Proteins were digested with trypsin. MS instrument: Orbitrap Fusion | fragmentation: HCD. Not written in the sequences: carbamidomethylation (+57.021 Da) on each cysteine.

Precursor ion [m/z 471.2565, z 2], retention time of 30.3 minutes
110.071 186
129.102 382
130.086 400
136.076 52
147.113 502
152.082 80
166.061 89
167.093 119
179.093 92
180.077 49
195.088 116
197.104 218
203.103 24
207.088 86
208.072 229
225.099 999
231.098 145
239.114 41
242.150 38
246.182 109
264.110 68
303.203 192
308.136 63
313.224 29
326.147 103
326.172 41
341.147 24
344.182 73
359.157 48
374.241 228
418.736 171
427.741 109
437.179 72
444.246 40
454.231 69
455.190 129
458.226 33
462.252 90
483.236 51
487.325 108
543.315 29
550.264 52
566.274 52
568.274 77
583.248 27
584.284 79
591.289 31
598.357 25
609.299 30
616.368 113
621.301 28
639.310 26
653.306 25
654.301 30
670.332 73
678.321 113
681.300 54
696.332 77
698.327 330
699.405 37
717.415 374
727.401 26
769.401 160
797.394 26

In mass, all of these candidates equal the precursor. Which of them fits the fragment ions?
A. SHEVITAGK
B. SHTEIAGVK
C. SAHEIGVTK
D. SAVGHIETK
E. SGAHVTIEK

B, SHTEIAGVK.

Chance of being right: 0.99
Explained peaks:
imm H 110.071
y1-H2O 129.102
y1-NH3 130.086
y1 147.113
a2 197.104
TE-CO internal 203.103
b2-H2O 207.088
b2 225.099
TE internal 231.098
HT internal 239.114
IAG internal 242.150
y2 246.182
y3 303.203
b3-H2O 308.136
b3 326.147
TEI-H2O internal 326.172
TEI internal 344.182
y4 374.241
y8-H2O++ 418.736
y8++ 427.741
b4-H2O 437.179
b4 455.190
p-H2O++ 462.252
y5 487.325
b5-H2O 550.264
b5 568.274
y6-H2O 598.357
y6 616.368
b6-H2O 621.301
b6 639.310
b7-H2O 678.321
b7 696.332
y7-H2O 699.405
y7 717.415
Probably mixed in: RYYTNVK, charge 2, m/z 472.25; its peaks: b3 483.236, b4 584.284, b5 698.327, b6 797.394